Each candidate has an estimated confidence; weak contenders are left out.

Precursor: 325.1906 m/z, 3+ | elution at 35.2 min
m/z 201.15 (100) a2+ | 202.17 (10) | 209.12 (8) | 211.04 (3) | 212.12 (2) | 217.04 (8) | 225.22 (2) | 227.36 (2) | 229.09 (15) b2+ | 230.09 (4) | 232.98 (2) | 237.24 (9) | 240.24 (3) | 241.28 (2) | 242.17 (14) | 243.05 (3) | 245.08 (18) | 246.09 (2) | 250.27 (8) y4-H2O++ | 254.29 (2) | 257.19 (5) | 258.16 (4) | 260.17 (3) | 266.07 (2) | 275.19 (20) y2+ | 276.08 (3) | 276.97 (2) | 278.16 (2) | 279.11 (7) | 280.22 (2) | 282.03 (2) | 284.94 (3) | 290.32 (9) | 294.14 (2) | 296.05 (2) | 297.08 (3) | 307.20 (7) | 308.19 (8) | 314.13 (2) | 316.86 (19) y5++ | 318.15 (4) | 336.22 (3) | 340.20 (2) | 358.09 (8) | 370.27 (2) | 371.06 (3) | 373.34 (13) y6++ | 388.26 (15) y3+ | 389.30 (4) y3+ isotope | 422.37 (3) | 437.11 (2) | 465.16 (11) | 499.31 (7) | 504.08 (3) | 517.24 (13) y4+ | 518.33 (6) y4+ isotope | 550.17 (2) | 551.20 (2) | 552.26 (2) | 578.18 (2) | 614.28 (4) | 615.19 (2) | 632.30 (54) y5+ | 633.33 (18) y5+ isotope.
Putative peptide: DLIDELKK - 99%
Mods: none
Elemental formula: C43H76N10O15
Error: +0.8 ppm
Intensity explained: 56%
Bonds covered: 5 of 7
Taxon: Bacillus subtilis

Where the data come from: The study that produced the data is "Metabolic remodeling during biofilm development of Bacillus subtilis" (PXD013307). Sample species: Bacillus subtilis subsp. subtilis NCIB 3610 = ATCC 6051 = DSM 10. Conditions of this sample: strain: NCIB 3610; material: pellicle biofilm cells; time: 28 h. Digestion was done with trypsin. The method of fragmentation was HCD. MS2 resolution: low (0.5 m/z tolerance).